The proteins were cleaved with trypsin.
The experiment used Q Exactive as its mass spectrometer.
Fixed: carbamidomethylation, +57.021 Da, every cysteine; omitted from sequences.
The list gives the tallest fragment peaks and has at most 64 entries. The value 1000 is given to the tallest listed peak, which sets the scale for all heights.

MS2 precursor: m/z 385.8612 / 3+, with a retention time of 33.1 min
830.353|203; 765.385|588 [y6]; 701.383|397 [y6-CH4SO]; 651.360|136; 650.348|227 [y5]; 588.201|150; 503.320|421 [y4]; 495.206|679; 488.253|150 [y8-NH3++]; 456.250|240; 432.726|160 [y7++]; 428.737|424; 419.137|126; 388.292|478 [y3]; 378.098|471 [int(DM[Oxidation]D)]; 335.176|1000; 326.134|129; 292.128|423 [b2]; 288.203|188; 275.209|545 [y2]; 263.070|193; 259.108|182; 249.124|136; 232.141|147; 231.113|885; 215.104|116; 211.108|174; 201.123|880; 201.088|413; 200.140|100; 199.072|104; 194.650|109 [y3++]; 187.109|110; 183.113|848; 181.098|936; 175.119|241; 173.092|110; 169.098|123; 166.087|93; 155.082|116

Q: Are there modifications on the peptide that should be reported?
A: Yes. Mods: oxidation on M5.

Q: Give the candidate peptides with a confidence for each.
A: YQVDM[Oxidation]DLKK (0.99)

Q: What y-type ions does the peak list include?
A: y2, y3, y4, y5, y6 and y7.

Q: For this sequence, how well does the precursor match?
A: Calculated m/z 385.8620 implies an error of -2.1 ppm.

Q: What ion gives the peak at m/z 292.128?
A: The ion b2 accounts for m/z 292.128: the first 2 residues (YQ), charge 1+.

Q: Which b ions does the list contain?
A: b2.